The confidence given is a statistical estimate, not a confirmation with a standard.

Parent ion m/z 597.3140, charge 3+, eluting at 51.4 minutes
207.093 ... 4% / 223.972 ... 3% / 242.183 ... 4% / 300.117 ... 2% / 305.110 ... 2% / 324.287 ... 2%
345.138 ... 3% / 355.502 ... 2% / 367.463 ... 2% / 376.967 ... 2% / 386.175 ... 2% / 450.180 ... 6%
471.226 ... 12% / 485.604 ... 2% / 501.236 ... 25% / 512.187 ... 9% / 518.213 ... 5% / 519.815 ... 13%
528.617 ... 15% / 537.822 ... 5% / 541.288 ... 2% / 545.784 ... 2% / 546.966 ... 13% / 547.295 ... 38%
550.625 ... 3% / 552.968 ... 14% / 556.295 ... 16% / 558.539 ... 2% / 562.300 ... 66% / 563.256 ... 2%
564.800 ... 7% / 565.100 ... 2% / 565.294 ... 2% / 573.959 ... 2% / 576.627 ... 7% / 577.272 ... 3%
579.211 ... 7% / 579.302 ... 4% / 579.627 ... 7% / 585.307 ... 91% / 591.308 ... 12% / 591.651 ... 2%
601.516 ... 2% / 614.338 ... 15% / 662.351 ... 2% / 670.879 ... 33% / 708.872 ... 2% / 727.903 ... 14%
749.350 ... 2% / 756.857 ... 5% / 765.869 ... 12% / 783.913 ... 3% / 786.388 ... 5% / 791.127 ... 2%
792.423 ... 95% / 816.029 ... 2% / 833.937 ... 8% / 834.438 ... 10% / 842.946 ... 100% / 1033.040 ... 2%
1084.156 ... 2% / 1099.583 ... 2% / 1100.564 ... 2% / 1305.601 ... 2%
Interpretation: IKTVETRDGQVINETS (confidence 0.90)
Chemical formula: C74H128N22O29
Calculated mass: 1788.9218 Da
Explained intensity: 45%
Bond coverage: 7 of 15
Protein: Vimentin (VIM, P08670)
Position in protein: 444-459
Neutral mass: 1788.920 Da
Order taken from the database: I1-K2, T3-Q10
Labelled peaks:
207.093 ... 4% none / 223.972 ... 3% none / 242.183 ... 4% b2 / 300.117 ... 2% none / 305.110 ... 2% none / 324.287 ... 2% none
345.138 ... 3% int. NET / 355.502 ... 2% none / 367.463 ... 2% none / 376.967 ... 2% none / 386.175 ... 2% none / 450.180 ... 6% y4
471.226 ... 12% none / 485.604 ... 2% none / 501.236 ... 25% none / 512.187 ... 9% none / 518.213 ... 5% none / 519.815 ... 13% none
528.617 ... 15% none / 537.822 ... 5% none / 541.288 ... 2% none / 545.784 ... 2% none / 546.966 ... 13% none / 547.295 ... 38% none
550.625 ... 3% none / 552.968 ... 14% none / 556.295 ... 16% b10-NH3²⁺ / 558.539 ... 2% none / 562.300 ... 66% none / 563.256 ... 2% y5
564.800 ... 7% b10²⁺ / 565.100 ... 2% none / 565.294 ... 2% none / 573.959 ... 2% none / 576.627 ... 7% none / 577.272 ... 3% none
579.211 ... 7% none / 579.302 ... 4% none / 579.627 ... 7% none / 585.307 ... 91% none / 591.308 ... 12% p-H2O³⁺ / 591.651 ... 2% none
601.516 ... 2% none / 614.338 ... 15% b11²⁺ / 662.351 ... 2% none / 670.879 ... 33% b12²⁺ / 708.872 ... 2% none / 727.903 ... 14% b13²⁺
749.350 ... 2% none / 756.857 ... 5% none / 765.869 ... 12% y14-H2O²⁺ / 783.913 ... 3% b14-NH3²⁺ / 786.388 ... 5% none / 791.127 ... 2% none
792.423 ... 95% b14²⁺ / 816.029 ... 2% none / 833.937 ... 8% b15-H2O²⁺ / 834.438 ... 10% b15-NH3²⁺ / 842.946 ... 100% b15²⁺ / 1033.040 ... 2% none
1084.156 ... 2% none / 1099.583 ... 2% none / 1100.564 ... 2% none / 1305.601 ... 2% none

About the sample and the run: Taxon: Homo sapiens. The sample: material: peripheral blood mononuclear cells; clinical group: acute myeloid leukemia; extract: HLA-bound peptides (immunoprecipitation). No digest: the peptides were measured without adding a protease. Fragmentation method: CID.